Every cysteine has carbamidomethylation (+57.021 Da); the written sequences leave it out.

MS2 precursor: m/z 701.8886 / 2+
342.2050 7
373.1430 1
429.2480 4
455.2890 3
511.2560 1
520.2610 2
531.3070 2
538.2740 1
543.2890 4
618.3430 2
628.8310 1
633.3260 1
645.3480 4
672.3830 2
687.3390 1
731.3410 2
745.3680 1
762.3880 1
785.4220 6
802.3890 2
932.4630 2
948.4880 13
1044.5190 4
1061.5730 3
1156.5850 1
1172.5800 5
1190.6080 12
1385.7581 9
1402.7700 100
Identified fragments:
342.2050,b3
429.2480,y4
455.2890,b4
543.2890,y5
618.3430,b5
628.8310,b11(2+)
645.3480,y11(2+)
785.4220,y7
948.4880,y8
1061.5730,y9
1190.6080,y10
1402.7700,parent
Shortlist:
  LVEIYNKNPNAK (high)
Monoisotopic mass: 1401.7616 Da | Matched intensity: 81% | Cleavages seen: 8 of 11 | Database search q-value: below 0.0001 | Order not shown by the fragments: N6-K7, P9-A11

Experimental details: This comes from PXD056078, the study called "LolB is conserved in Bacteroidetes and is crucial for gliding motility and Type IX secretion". The sample was taken from Flavobacterium johnsoniae. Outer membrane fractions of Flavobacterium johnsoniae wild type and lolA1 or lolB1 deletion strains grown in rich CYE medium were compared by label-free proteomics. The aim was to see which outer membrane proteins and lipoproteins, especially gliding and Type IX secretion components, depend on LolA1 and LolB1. Protease used: trypsin. Run on timsTOF Pro.